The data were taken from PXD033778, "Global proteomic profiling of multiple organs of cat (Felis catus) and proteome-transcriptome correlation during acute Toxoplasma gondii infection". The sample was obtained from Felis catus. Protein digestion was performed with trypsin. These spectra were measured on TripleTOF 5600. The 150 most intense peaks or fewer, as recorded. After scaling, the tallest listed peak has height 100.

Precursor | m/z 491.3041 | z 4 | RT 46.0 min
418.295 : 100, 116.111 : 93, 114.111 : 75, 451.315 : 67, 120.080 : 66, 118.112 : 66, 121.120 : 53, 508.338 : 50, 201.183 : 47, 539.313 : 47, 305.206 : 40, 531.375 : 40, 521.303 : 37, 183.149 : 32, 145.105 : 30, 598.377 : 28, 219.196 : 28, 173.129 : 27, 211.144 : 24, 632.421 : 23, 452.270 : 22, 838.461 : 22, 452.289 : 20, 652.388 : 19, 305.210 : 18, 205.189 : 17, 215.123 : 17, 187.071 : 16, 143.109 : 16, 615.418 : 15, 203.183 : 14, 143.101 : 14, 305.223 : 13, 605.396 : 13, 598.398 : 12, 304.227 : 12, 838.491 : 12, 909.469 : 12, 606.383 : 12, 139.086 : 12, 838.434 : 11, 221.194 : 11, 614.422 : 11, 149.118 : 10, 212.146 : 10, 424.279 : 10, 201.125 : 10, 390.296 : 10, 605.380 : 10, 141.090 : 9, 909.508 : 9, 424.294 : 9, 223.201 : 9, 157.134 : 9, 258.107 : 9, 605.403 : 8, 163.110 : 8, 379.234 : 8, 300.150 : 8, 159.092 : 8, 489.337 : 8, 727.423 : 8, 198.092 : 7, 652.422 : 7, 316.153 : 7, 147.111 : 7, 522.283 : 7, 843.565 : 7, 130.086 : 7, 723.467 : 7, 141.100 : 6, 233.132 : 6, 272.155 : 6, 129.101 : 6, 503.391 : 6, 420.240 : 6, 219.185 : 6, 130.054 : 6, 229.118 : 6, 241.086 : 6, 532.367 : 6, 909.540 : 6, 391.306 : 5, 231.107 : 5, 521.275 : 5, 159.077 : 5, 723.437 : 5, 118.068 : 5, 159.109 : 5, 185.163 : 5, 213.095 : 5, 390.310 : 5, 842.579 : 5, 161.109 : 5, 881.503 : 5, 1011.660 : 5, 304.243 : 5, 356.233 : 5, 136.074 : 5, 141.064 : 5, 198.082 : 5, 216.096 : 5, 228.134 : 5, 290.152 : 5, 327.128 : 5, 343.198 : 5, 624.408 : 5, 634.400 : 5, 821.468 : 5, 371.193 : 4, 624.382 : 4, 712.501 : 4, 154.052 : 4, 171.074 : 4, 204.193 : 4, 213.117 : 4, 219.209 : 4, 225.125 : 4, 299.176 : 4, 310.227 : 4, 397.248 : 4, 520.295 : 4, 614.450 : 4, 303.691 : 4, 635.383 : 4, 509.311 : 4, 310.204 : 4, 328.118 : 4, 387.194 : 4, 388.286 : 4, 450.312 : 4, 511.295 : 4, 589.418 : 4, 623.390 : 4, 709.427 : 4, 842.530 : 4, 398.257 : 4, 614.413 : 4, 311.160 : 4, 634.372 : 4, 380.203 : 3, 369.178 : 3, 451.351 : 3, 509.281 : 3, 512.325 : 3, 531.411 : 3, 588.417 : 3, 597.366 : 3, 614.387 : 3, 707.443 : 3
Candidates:
* (itraq8)-ILTPLVSLDTPGK(itraq8) 99%
Molecular formula: C76[13C]14H156N20[15N]2O25 | Monoisotopic mass: 1961.2022 Da | Precursor mass error: -7.6 ppm | Matched intensity: 34% | Bond coverage: 9 of 12 | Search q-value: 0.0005 | Protein match: VOC domain-containing protein (CALB2, A0ABI8ANG1) | Organism: Felis catus
What each peak is: 114.11 tag reporter; 116.11 tag reporter; 118.11 tag reporter; 121.12 tag reporter; 305.21 cleaved tag; 390.30 a1; 418.30 b1; 451.32 y1; 503.39 a2; 508.34 y2; 511.30 y7++; 531.38 b2; 605.40 y3; 614.42 b3-H2O; 632.42 b3; 821.47 y5; 842.58 b5